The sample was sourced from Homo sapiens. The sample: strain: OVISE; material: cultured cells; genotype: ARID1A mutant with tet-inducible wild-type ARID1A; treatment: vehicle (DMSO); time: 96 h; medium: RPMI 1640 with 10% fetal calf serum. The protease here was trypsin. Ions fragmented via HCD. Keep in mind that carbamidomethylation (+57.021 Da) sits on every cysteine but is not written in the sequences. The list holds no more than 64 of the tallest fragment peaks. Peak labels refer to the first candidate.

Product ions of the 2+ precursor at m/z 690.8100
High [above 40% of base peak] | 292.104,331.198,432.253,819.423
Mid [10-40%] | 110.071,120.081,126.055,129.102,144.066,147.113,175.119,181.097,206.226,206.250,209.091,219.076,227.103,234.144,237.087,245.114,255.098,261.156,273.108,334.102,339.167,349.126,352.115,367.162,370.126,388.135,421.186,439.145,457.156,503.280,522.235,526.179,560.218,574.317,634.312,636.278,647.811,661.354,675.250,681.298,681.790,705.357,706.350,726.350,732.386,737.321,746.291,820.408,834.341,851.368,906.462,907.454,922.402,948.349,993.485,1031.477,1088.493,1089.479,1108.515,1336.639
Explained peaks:
  147.113 y1 +K
  234.144 y2 +S
  331.198 y3 +P
  432.253 y4 +T
  503.280 y5 +A
  574.317 y6 +A
  661.354 y7 +S
  732.386 y8 +A
  819.423 y9 +S
  906.462 y10 +S
  993.485 y11 +S
  1108.515 y12 +D
  273.108 b2 +[+42.0106]-ET
  388.135 b3 +D
  129.102 y1-H2O
  255.098 b2-H2O
  370.126 b3-H2O
  457.156 b4-H2O
  144.066 a1
  245.114 a2
Best match: [+42.0106]-ETDSSSASAATPSK - 99%
Modified residues: acetylation on the N-terminus; Calculated mass: 1379.6052 Da; Precursor mass error: +0.2 ppm; Explained intensity: 39%; Bonds covered: 12 of 13; Source protein: Ubiquitin carboxyl-terminal hydrolase 14 (USP14, P54578); Taxon: Homo sapiens; Measured neutral mass: 1379.605 Da